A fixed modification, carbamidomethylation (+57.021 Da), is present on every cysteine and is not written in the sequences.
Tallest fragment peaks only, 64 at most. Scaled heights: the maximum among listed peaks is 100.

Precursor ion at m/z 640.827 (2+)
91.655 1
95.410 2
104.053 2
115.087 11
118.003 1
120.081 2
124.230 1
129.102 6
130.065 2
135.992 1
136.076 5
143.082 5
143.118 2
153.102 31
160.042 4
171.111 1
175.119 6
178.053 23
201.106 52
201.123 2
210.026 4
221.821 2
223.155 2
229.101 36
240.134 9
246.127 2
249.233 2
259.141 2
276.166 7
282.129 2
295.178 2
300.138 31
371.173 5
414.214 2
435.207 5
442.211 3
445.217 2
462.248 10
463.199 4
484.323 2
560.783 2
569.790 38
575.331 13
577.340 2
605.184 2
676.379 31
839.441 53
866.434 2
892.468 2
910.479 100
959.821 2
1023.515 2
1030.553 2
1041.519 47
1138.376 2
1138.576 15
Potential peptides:
* AAPMAYTLWTR 99%
Calculated monoisotopic mass: 1279.6383 Da; Cleavages seen: 9 of 10; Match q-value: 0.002; Peptide ends: one end was not made by the enzyme
Assignments: y7 (910.48) | y6 (839.44) | int. PM-CO (201.11) | y8 (1041.52) | y9^2 (569.79) | int. PM (229.10) | y5 (676.38) | int. APM (300.14) | y9 (1138.58) | y4 (575.33) | a2 (115.09) | y3 (462.25) | b3 (240.13) | y2 (276.17) | y1 (175.12) | b4 (371.17) | b2 (143.08) | imm. Y (136.08) | int. PMAY (463.20) | b5 (442.21) | y9-H2O^2 (560.78) | y3-NH3 (445.22) | a5 (414.21) | y8-H2O (1023.52) | y2-NH3 (259.14) | imm. M (104.05) | y7-H2O (892.47)

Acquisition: The origin of the sample is Staphylococcus aureus. Cleavage enzyme: trypsin.